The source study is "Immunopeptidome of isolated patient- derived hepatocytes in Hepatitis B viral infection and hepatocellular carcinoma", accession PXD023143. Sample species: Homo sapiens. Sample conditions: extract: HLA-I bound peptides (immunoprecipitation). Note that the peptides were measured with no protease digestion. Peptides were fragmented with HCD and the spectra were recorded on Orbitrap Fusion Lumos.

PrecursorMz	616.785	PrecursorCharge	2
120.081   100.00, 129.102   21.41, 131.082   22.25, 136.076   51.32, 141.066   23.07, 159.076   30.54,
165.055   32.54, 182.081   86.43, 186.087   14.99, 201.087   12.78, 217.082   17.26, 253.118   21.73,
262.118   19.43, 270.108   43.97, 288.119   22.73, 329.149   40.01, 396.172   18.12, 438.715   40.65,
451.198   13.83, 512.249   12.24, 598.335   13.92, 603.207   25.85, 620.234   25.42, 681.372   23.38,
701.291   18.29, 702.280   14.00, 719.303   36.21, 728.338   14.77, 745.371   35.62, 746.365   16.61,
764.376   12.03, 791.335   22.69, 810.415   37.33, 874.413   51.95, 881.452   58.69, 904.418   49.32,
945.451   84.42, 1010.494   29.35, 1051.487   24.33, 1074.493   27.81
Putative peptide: ASEAEM(+15.99)RLFY [99%]
Intensity explained: 74%; Bonds covered: 8 of 9; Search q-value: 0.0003; Species: Homo sapiens; Neutral mass: 1231.555 Da; Residues whose order the peaks leave open: A1-S2
Peak annotations: imm(F) at 120.081, y1 at 182.081, y7 at 945.451, y7-CH4SO at 881.452, y6 at 874.413, imm(Y) at 136.076, b8 at 904.418, b3-H2O at 270.108, y2 at 329.149, y6-CH4SO at 810.415, y5 at 745.371, b2 at 159.076, y8-CH4SO at 1010.494, y8 at 1074.493, b9 at 1051.487, y5-CH4SO at 681.372, b2-H2O at 141.066, b3 at 288.119, b7 at 791.335, a2 at 131.082, b7²⁺ at 396.172, internal SE at 217.082, y5-NH3 at 728.338, y4 at 598.335, internal EA at 201.087